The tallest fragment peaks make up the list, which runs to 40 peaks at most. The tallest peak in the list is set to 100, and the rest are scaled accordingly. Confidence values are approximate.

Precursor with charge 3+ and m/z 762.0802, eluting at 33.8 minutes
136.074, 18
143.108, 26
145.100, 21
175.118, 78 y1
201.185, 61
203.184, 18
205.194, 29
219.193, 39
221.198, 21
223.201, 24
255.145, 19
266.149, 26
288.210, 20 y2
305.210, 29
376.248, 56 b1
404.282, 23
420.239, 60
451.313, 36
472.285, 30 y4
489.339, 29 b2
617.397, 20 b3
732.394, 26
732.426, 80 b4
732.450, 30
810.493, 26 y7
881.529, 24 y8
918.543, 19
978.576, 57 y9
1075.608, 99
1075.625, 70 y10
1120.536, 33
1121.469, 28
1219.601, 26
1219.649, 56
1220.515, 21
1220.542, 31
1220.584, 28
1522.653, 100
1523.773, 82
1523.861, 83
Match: [iTRAQ8plex]-ALQDMSSTAPPAPLQPSIR, probability 99%
Explained intensity: 30%
Bonds covered: 11 of 18
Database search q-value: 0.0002
Measured neutral mass: 2283.219 Da

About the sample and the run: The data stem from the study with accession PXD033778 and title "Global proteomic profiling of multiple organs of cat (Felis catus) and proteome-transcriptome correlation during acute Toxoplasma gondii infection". The sample originates from Felis catus. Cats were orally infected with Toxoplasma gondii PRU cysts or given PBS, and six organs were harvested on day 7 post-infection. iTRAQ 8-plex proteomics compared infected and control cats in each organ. The sample: time: 7 days post-infection. Enzyme: trypsin. The experiment used TripleTOF 5600 as its mass spectrometer.